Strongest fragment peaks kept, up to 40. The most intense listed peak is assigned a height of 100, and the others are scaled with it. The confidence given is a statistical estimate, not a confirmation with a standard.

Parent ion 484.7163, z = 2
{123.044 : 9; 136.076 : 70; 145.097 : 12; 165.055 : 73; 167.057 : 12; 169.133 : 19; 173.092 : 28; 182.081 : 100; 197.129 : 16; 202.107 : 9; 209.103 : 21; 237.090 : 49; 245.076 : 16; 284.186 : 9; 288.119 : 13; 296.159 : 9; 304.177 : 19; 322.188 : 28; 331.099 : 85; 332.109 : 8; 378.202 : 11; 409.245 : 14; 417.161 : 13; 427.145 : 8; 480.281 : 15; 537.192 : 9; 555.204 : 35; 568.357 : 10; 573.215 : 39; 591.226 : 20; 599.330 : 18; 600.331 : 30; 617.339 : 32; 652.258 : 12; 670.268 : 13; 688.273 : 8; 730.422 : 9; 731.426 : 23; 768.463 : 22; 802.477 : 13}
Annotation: 182.081 (y1) | 378.202 (y3) | 173.092 (b2) | 288.119 (b3) | 417.161 (b4) | 591.226 (b6) | 688.273 (b7) | 573.215 (b6-H2O) | 670.268 (b7-H2O) | 145.097 (a2) | 332.109 (internal-DES) | 136.076 (imm Y)
Match: TADESSPVY
Confidence in the match: 99%
Chemical formula: C41H61N9O18
Theoretical neutral mass: 967.4135 Da
Error: +4.7 ppm
Explained intensity: 35%
Cleavages seen: 6 of 8
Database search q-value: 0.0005
Taxon: Homo sapiens
Stretches of unproven order: T1-A2

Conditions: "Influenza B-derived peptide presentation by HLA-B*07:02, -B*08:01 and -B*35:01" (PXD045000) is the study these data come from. The biological material was derived from Homo sapiens. Recorded for this sample: strain: C1R.B*35:01; material: B-lymphoblastoid cells; genotype: transfected with HLA-B*35:01; treatment: uninfected; extract: HLA class I peptides immunopurified with W6/32 antibody; fraction: pool 7. Protease treatment was omitted before the peptides were measured. MS/MS acquired on Q Exactive.